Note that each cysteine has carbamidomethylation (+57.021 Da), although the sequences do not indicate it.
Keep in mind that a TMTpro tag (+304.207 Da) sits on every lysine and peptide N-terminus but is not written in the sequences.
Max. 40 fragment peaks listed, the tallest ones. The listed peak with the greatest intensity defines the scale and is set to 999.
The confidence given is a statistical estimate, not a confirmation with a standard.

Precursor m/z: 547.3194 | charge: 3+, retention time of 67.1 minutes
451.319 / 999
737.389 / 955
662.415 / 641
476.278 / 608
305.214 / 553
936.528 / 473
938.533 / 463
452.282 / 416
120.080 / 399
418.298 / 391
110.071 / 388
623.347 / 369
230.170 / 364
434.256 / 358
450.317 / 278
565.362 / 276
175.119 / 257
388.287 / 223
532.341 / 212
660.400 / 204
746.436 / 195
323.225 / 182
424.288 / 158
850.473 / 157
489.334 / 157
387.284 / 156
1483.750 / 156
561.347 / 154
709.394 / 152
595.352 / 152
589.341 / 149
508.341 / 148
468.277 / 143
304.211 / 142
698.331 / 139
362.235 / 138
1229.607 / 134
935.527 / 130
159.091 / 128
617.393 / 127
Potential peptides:
- GNFNIQPNK, 99%
Molecular formula: C61[13C]14H120N16[15N]4O20
Share of listed intensity explained: 49%
Bond coverage: 8 of 8
From protein: NADH-cytochrome b5 reductase 1 (Cyb5r1, Q9DB73)
Protein's organism: Mus musculus
Neutral mass: 1638.936 Da
Stretches of unproven order: none
Explained peaks: 120.080 (Imm-F), 305.214 (intact tag), 362.235 (b1), 451.319 (y1), 452.282 (y5^2), 476.278 (b2), 565.362 (y2), 595.352 (a3), 623.347 (b3), 662.415 (y3), 709.394 (a4), 737.389 (b4), 850.473 (b5)

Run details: The origin of the sample is Mus musculus. Enzyme: trypsin. The instrument in this experiment was Orbitrap Fusion Lumos.